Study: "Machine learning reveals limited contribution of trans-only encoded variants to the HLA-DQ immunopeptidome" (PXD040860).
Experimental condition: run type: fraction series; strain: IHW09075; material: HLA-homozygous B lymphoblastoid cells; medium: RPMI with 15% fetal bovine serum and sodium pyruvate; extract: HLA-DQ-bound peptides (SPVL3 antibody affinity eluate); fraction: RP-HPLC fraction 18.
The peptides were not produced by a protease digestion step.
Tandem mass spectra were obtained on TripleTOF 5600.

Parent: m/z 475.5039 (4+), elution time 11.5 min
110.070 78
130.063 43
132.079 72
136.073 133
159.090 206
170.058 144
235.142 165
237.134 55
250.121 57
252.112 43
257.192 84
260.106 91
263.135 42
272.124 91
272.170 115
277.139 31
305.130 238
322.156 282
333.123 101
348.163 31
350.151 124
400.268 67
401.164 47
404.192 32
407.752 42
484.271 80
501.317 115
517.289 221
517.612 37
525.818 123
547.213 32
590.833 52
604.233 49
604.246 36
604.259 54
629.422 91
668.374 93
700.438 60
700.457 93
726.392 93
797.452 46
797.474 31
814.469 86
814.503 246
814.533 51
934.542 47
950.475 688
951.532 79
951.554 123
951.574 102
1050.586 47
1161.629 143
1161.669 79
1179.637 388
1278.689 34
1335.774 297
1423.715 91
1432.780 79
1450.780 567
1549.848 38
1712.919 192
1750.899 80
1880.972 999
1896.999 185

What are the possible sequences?
WYVDGVEVHNAKTKPR
Estimated probability: 99%
Other possibilities: none found

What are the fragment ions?
110.070,H immonium
136.073,Y immonium
159.090,W immonium
235.142,int. YV-CO
237.134,int. VH
252.112,int. HN
263.135,int. YV
272.124,int. VDG
272.170,y2
322.156,a2
350.151,b2
400.268,y3
401.164,int. DGVE
407.752,y7(2+)
484.271,y13(3+)
501.317,y4
517.289,y14(3+)
525.818,y9(2+)
629.422,y5
668.374,y12(2+)
700.438,y6
797.452,y7-NH3
814.503,y7
934.542,y8-NH3
951.554,y8
1050.586,y9
1161.629,y10-H2O
1179.637,y10
1278.689,y11
1335.774,y12
1432.780,y13-H2O
1450.780,y13
1549.848,y14
1712.919,y15

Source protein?
Immunoglobulin gamma-1 heavy chain (P0DOX5), residues 279 to 294; the same sequence is also encoded elsewhere (other genes: 4).

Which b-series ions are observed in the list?
b2.

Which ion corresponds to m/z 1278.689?
At m/z 1278.689 the ion is y11, which denotes the last 11 residues (VEVHNAKTKPR), charge 1+.